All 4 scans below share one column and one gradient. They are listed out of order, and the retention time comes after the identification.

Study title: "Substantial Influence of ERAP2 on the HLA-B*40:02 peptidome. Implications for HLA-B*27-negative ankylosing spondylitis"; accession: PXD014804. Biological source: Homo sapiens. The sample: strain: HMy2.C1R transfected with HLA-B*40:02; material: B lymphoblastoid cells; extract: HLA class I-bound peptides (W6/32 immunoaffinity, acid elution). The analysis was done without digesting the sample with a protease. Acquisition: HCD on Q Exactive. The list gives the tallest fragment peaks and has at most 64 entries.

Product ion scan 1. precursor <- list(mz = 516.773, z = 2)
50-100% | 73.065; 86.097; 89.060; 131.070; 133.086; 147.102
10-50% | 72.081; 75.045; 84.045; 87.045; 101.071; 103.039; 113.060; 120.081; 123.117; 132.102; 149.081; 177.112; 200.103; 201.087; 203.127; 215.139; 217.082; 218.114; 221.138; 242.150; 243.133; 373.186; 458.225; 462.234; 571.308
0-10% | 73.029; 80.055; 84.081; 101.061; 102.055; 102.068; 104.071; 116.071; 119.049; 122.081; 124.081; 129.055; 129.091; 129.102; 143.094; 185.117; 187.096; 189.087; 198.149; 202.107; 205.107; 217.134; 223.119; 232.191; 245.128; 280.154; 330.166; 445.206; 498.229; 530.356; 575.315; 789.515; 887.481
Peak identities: {"Imm-E-H2O": 84.045, "Imm-L/I": 86.097, "Imm-Q": 101.071, "Imm-E": 102.055, "Imm-F": 120.081, "a2": 189.087, "y2-H2O": 200.103, "y2-NH3": 201.087, "b2": 217.082, "y2": 218.114, "b3": 330.166, "internal PFQ": 373.186, "y4-NH3": 445.206, "b4": 458.225, "y4": 462.234, "b5": 571.308, "y5": 575.315}
Best candidate: SELQLPFQA
Posterior probability: 99%
Elution time: 91.3 minutes

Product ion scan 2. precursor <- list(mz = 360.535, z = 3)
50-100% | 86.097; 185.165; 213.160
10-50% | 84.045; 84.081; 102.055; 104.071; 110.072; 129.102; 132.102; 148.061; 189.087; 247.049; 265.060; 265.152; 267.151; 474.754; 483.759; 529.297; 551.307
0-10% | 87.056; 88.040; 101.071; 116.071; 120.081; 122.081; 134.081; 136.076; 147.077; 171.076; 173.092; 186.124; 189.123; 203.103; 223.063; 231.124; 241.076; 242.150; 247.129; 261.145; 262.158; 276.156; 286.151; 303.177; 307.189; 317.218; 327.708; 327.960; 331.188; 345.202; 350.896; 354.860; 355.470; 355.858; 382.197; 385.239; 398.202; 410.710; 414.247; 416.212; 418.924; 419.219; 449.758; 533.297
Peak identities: {"Imm-E-H2O": 84.045, "Imm-K-NH3": 84.081, "Imm-L/I": 86.097, "Imm-D": 88.040, "Imm-E": 102.055, "Imm-H": 110.072, "y1": 132.102, "y5++": 265.152, "b4-H2O++": 267.151, "b4++": 276.156, "b2": 286.151, "y3": 317.218, "precursor-NH3+++": 354.860, "b6++": 382.197, "internal PDGK": 398.202, "b7++": 410.710, "b3": 414.247, "b8++": 474.754, "y5": 529.297, "b4-H2O": 533.297, "b4": 551.307}
Best candidate: REKHPDGKI
Posterior probability: 99%
Elution time: 10.6 minutes

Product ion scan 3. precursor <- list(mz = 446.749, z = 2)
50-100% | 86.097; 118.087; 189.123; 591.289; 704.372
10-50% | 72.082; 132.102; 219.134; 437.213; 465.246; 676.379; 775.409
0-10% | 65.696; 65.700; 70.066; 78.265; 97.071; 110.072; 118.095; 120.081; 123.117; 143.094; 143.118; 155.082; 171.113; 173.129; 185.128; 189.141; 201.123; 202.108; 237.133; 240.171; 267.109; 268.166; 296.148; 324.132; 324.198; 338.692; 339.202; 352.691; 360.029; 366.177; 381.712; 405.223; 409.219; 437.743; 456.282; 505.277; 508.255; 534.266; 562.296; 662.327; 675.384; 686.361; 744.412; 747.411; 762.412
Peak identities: {"Imm-P": 70.066, "Imm-V": 72.082, "Imm-L/I": 86.097, "Imm-H": 110.072, "y1": 118.087, "internal PG": 155.082, "y2-H2O": 171.113, "internal LA": 185.128, "y2": 189.123, "b2": 267.109, "internal GLP": 268.166, "b6++": 296.148, "b3": 324.132, "internal PGLA": 339.202, "b7++": 352.691, "a4": 409.219, "b4": 437.213, "precursor-H2O++": 437.743, "y5": 456.282, "b5": 534.266, "b6": 591.289, "a7": 676.379, "b7-H2O": 686.361, "b7": 704.372, "a8": 747.411, "b8": 775.409}
Best candidate: HEGLPGLAV
Posterior probability: 99%
Elution time: 68.5 minutes

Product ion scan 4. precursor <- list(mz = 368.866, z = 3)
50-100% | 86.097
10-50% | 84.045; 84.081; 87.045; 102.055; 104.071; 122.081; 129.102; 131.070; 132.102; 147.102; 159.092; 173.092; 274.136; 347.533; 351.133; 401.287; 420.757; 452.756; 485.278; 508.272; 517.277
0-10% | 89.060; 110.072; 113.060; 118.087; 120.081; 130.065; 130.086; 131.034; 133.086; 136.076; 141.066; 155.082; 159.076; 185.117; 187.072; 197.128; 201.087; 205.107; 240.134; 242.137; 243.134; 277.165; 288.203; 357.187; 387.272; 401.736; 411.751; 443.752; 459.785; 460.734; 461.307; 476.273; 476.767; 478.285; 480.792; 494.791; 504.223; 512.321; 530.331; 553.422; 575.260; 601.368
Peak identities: {"Imm-E-H2O": 84.045, "Imm-L/I": 86.097, "Imm-E": 102.055, "y1": 132.102, "a2": 173.092, "b2": 201.087, "y2": 288.203, "precursor-CH4SO+++": 347.533, "b3": 357.187, "y3": 401.287, "y7-CH4SO++": 420.757, "y7-H2O++": 443.752, "y7++": 452.756, "y8-CH4SO++": 485.278, "b4": 504.223, "y8-H2O++": 508.272, "y4-H2O": 512.321, "y8++": 517.277, "y4": 530.331, "b5": 575.260, "y5": 601.368}
Best candidate: AERM(+15.99)AELRL
Posterior probability: 99%
Elution time: 46.9 minutes